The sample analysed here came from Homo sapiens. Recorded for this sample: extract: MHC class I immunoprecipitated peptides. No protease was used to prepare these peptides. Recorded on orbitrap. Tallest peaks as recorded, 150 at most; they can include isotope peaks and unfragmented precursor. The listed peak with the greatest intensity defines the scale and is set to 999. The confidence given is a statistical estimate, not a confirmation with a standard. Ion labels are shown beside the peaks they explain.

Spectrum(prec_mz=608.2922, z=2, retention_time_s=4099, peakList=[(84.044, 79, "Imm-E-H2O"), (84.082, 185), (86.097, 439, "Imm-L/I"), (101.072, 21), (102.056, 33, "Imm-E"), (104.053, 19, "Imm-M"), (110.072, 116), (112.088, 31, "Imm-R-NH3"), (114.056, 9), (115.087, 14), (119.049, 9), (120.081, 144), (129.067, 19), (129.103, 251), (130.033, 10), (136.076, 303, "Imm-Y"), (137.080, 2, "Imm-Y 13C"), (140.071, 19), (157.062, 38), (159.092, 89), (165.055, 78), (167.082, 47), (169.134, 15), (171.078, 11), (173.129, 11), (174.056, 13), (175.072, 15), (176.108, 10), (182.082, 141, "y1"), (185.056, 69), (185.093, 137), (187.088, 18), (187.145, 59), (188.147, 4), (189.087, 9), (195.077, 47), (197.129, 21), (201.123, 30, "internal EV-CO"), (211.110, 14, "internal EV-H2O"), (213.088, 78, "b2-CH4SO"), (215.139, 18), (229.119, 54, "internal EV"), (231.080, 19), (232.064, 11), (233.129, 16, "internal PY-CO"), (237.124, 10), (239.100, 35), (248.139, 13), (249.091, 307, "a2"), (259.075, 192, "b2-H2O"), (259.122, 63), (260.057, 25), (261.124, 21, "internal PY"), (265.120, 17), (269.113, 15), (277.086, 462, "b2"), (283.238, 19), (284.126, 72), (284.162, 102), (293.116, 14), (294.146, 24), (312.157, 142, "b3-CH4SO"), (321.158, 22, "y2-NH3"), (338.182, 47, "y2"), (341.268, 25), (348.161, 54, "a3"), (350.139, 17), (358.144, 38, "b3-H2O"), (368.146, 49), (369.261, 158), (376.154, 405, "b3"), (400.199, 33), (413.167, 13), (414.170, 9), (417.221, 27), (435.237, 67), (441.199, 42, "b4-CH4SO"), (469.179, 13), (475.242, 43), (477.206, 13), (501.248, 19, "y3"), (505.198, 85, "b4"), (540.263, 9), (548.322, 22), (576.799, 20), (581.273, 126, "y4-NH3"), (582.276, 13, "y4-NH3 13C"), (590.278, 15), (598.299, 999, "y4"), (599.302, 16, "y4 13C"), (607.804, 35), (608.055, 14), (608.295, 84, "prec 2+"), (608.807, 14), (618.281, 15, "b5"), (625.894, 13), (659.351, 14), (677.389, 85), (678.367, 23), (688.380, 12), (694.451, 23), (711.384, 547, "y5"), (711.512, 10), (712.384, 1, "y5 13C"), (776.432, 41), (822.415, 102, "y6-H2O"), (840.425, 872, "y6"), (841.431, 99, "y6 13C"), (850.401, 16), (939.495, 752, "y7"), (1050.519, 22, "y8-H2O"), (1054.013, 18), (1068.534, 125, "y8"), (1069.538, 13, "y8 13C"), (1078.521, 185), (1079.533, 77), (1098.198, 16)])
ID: M[Oxidation]EVELPYRY (99%)
Error: +4.7 ppm; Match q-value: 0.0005; Species: Homo sapiens; Measured neutral mass: 1214.570 Da; Stretches of unproven order: none